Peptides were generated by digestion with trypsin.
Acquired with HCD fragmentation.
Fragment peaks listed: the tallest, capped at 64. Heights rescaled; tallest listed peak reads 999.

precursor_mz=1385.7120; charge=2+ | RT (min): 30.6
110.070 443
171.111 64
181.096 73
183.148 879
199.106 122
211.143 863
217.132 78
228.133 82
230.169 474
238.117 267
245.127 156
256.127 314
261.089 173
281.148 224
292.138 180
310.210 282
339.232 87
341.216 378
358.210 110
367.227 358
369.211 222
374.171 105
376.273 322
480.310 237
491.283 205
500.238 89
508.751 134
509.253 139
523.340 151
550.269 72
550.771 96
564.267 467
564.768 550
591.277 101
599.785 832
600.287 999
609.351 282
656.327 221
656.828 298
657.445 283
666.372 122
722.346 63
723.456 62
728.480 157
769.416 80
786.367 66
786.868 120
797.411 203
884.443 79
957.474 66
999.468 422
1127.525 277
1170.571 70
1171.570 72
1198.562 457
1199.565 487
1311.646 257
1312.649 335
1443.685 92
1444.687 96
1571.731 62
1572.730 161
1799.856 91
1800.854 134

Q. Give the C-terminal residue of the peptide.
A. Tyrosine, i.e. Y.

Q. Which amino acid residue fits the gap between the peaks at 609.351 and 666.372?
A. The gap comes to 57.021. The residue that fits is glycine (G), residue mass 57.021.

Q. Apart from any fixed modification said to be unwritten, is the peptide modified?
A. The answer is yes: a TMT 6/10/11-plex tag on the N-terminus.

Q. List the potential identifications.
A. [TMT6plex]-HLEGMSDQAIMELNLPTGIPIVY
Match probability: 99%

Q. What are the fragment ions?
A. 281.148 y2+, 491.283 y4+, 367.227 b1+, 480.310 b2+, 609.351 b3+, 666.372 b4+, 797.411 b5+, 884.443 b6+, 999.468 b7+, 1127.525 b8+, 1198.562 b9+, 1311.646 b10+, 1571.731 b12+, 786.367 b12++, 339.232 a1+, 769.416 a5+, 1170.571 a9+, 238.117 internal PTG-H2O, 256.127 internal PTG, 310.210 internal PIV, 341.216 internal LNL, 369.211 internal LPTG, 374.171 internal IME, 110.070 Imm-H, 230.169 whole tag, 786.868 b12++ isotope, 1171.570 a9+ isotope, 1199.565 b9+ isotope, 1312.649 b10+ isotope

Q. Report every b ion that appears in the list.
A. b1, b2, b3, b4, b5, b6, b7, b8, b9, b10 and b12.

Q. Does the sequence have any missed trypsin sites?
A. None.

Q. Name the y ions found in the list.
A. y2 and y4.

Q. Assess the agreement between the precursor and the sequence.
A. Error in ppm: -6.8 (calculated m/z 1385.7215).